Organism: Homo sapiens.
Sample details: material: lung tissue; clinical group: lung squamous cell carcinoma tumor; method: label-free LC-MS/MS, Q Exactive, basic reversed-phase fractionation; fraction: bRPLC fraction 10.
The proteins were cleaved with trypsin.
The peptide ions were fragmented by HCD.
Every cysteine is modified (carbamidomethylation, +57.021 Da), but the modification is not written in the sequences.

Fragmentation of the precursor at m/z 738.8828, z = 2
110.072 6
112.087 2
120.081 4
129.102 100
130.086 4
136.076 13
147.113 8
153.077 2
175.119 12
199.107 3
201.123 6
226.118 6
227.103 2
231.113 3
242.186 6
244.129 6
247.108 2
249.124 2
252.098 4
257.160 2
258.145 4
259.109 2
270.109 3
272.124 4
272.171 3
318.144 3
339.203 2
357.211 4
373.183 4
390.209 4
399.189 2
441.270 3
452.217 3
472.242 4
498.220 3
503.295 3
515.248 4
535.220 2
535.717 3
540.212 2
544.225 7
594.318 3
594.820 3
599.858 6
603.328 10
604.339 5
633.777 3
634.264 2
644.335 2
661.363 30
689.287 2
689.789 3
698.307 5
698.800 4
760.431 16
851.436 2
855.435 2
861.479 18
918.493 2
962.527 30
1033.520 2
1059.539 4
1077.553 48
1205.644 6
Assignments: y1 at 175.119 | y3 at 390.209 | y4 at 503.295 | y5 at 604.339 | y6 at 661.363 | y7 at 760.431 | y8 at 861.479 | y9 at 962.527 | y10 at 1077.553 | y11 at 1205.644 | y11++ at 603.328 | b2 at 272.124 | b4 at 515.248 | y3-NH3 at 373.183 | y6-NH3 at 644.335 | y10-H2O at 1059.539 | y11-H2O++ at 594.318 | y11-NH3++ at 594.820 | b4-NH3 at 498.220 | a2 at 244.129 | internal TV at 201.123 | internal IK at 242.186 | internal TVG at 258.145 | internal IKD at 357.211 | imm(R-NH3) at 112.087
Best candidate: (carb)-DIKDTTVGTLSQR
Match confidence: 90%
Mods: carbamylation on the N-terminus | Theoretical neutral mass: 1475.7580 Da | Explained intensity: 50% | Backbone bonds with an ion: 10 of 12 | From protein: 26S proteasome non-ATPase regulatory subunit 7 (PSMD7, P51665) | Protein's organism: Homo sapiens | Order not fixed by the main ion series: D1-I2, S11-Q12